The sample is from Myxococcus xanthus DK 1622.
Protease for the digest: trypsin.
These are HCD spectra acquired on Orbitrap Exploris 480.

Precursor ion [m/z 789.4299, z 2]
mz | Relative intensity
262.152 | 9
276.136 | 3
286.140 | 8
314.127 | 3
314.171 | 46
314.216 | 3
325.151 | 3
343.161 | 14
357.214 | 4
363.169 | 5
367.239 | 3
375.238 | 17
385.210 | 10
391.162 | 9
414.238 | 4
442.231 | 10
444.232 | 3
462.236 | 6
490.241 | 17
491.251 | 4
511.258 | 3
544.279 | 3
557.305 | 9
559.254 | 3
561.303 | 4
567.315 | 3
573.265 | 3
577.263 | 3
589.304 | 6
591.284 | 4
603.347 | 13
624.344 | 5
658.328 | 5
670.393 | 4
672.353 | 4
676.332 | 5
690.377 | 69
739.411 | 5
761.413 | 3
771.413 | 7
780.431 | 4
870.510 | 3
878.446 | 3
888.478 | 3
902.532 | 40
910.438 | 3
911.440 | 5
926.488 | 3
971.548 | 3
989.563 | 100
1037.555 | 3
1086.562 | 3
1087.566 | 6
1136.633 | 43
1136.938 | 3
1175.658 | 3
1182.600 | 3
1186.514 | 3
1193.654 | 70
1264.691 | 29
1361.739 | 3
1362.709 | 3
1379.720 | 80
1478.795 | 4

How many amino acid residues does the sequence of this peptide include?
15 residues.

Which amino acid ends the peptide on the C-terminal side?
Arginine, i.e. R.

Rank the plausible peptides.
{"VVDAGFSLVSLDLSR": 0.99}

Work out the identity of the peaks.
262.152 y2+ | 276.136 internal AGF | 286.140 internal VDA | 314.171 b3+ | 343.161 internal VDAG | 357.214 a4+ | 363.169 internal AGFS | 375.238 y3+ | 385.210 b4+ | 391.162 internal DAGF | 414.238 a5+ | 442.231 b5+ | 561.303 a6+ | 589.304 b6+ | 603.347 y5+ | 676.332 b7+ | 690.377 y6+ | 780.431 prec-H2O++ | 888.478 b9+ | 902.532 y8+ | 971.548 y9-H2O+ | 989.563 y9+ | 1136.633 y10+ | 1193.654 y11+ | 1264.691 y12+ | 1379.720 y13+ | 1478.795 y14+

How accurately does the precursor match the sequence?
Compared with the calculated m/z (789.4303), the error amounts to -0.5 ppm.

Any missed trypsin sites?
Zero.